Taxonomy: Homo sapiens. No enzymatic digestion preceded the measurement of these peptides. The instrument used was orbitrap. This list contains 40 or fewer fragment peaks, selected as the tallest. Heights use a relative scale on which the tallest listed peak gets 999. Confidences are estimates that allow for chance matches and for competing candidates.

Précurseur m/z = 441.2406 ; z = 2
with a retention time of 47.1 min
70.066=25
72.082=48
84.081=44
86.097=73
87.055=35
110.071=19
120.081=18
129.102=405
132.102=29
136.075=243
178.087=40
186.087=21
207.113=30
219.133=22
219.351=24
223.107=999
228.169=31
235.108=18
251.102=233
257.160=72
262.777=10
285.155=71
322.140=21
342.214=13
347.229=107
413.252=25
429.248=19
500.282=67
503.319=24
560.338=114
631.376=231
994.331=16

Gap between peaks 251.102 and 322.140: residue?
It works out to 71.038, which fits alanine (A) (residue mass 71.037).

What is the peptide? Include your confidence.
- SYAGGVKSL: 99%

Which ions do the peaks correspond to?
132.102	y1
219.133	y2
347.229	y3
503.319	y5
560.338	y6
631.376	y7
251.102	b2
322.140	b3
223.107	a2
186.087	int AGG
207.113	int YA-CO
228.169	int VK
235.108	int YA
285.155	int AGGV
342.214	int GGVK
72.082	imm. V
84.081	imm. K-NH3
86.097	imm. L/I
136.075	imm. Y

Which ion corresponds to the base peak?
That peak, m/z 223.107, is a2: the first 2 residues (SY), charge 1+, minus CO.